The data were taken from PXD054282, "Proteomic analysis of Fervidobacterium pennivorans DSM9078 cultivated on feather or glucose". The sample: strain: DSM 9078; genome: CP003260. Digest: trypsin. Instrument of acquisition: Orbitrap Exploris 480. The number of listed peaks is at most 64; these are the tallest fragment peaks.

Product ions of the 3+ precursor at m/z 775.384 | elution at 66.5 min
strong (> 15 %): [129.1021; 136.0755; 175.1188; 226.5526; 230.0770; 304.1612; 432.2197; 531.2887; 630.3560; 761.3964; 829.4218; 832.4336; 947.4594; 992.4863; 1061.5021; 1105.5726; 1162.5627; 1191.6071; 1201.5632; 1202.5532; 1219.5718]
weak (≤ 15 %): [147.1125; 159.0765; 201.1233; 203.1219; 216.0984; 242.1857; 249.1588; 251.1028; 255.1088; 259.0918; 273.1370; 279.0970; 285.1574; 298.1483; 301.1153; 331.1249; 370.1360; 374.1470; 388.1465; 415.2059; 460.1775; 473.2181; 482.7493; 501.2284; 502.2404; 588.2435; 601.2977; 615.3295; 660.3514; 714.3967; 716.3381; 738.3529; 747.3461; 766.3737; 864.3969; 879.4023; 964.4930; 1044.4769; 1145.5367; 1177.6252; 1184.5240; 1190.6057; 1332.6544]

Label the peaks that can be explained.
175.1188 y1 +R
304.1612 y2 +E
432.2197 y3 +Q
531.2887 y4 +V
630.3560 y5 +V
761.3964 y6 +M
832.4336 y7 +A
947.4594 y8 +D
1061.5021 y9 +N
1219.5718 y11 +GT
1332.6544 y12 +L
242.1857 b2 +IK
615.3295 b7
714.3967 b8 +V
829.4218 b9 +D
992.4863 b10 +Y
1105.5726 b11 +L
1044.4769 y9-NH3
1201.5632 y11-H2O
1202.5532 y11-NH3
964.4930 a10
159.0765 int(GT)
216.0984 int(TN)
230.0770 int(ND)
251.1028 int(DY-CO)
279.0970 int(DY)
301.1153 int(NDA)
331.1249 int(TND)
388.1465 int(GTND)
136.0755 Imm-Y

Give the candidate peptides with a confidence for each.
IKGAGGMVDYLGTNDAMVVQER
Conf.: secure
Alternatives: nothing close

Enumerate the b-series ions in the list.
b2, b7, b8, b9, b10 and b11.

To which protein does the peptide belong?
Probable butyrate kinase (buk, H9UAE4), residues 240 to 261.